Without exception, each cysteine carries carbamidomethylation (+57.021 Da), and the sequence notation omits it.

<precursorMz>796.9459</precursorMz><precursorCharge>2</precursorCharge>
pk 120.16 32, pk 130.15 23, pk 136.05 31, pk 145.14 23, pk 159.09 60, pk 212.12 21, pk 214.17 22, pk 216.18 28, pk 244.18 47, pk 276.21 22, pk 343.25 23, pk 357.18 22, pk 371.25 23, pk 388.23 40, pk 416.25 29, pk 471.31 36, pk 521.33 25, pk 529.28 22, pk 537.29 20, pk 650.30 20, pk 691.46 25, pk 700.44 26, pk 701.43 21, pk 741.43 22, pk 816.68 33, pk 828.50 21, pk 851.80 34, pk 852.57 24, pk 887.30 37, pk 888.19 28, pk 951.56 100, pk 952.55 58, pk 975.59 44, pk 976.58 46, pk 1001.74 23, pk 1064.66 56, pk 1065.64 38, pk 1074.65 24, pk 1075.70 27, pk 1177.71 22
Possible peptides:
* TAGWILPIGYFLNK (prob. 90%)
Formula: C79H117N17O18
Share of listed intensity explained: 54%
Bond coverage: 5 of 13
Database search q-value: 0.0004
Residues whose order the peaks leave open: T1-W4, P7-I8, G9-Y10, F11-K14
Interpreted peaks:
pk 120.16 32 = immonium F, pk 130.15 23 = y1-NH3, pk 136.05 31 = immonium Y, pk 145.14 23 = a2, pk 159.09 60 = immonium W, pk 212.12 21 = b3-H2O, pk 214.17 22 = ?, pk 216.18 28 = ?, pk 244.18 47 = y2-NH3, pk 276.21 22 = ?, pk 343.25 23 = ?, pk 357.18 22 = y3-NH3, pk 371.25 23 = ?, pk 388.23 40 = a4, pk 416.25 29 = b4, pk 471.31 36 = ?, pk 521.33 25 = y4, pk 529.28 22 = b5, pk 537.29 20 = ?, pk 650.30 20 = ?, pk 691.46 25 = ?, pk 700.44 26 = ?, pk 701.43 21 = ?, pk 741.43 22 = y6, pk 816.68 33 = ?, pk 828.50 21 = ?, pk 851.80 34 = ?, pk 852.57 24 = b8, pk 887.30 37 = ?, pk 888.19 28 = ?, pk 951.56 100 = y8, pk 952.55 58 = y8 M+1, pk 975.59 44 = ?, pk 976.58 46 = ?, pk 1001.74 23 = ?, pk 1064.66 56 = y9, pk 1065.64 38 = y9 M+1, pk 1074.65 24 = ?, pk 1075.70 27 = ?, pk 1177.71 22 = y10

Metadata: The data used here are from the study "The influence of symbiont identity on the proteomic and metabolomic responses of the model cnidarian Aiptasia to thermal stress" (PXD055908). Taxon: Exaiptasia diaphana. Sample conditions: material: host tissue fraction (symbionts removed). Proteins were cut into peptides with trypsin. Instrument: Orbitrap Fusion Lumos (fragmentation by HCD). The fragment scans are low resolution (about ±0.5 m/z).